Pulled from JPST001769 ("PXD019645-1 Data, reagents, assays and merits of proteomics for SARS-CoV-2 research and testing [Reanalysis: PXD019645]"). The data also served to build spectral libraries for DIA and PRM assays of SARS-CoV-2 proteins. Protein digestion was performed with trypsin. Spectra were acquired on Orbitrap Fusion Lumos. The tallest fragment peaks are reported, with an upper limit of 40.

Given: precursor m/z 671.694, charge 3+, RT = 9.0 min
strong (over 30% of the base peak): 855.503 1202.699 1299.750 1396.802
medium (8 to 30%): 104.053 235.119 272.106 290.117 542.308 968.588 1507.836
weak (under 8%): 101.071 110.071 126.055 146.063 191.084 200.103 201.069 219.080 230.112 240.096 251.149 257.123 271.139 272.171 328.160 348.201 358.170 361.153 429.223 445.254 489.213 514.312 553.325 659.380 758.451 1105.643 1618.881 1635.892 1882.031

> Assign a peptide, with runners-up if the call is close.
MSAAQQPPPHIPVQVVGTR
Conf.: confident

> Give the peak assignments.
Q immonium at 101.071; M immonium at 104.053; H immonium at 110.071; a2 at 191.084; internal AQ at 200.103; b2-H2O at 201.069; b2 at 219.080; internal SAA at 230.112; internal PH at 235.119; internal HI at 251.149; internal QQ at 257.123; internal AAQ at 271.139; b3-H2O at 272.106; b3 at 290.117; internal AQQ at 328.160; internal PHI at 348.201; internal SAAQ at 358.170; b4 at 361.153; internal PPPH at 429.223; internal PPHI at 445.254; b5 at 489.213; internal PPPHI at 542.308; y10²⁺ at 553.325; y6 at 659.380; y7 at 758.451; y8 at 855.503; y9 at 968.588; y10 at 1105.643; y11 at 1202.699; y12 at 1299.750; y13 at 1396.802; y14-NH3 at 1507.836; y15-NH3 at 1635.892; y18 at 1882.031

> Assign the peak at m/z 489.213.
That's b5 at m/z 489.213, in other words the first 5 residues (MSAAQ), charge 1+.

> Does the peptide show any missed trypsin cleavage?
No, none.

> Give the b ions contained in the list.
b2, b3, b4 and b5.

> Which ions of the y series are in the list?
y6, y7, y8, y9, y10, y11, y12, y13 and y18.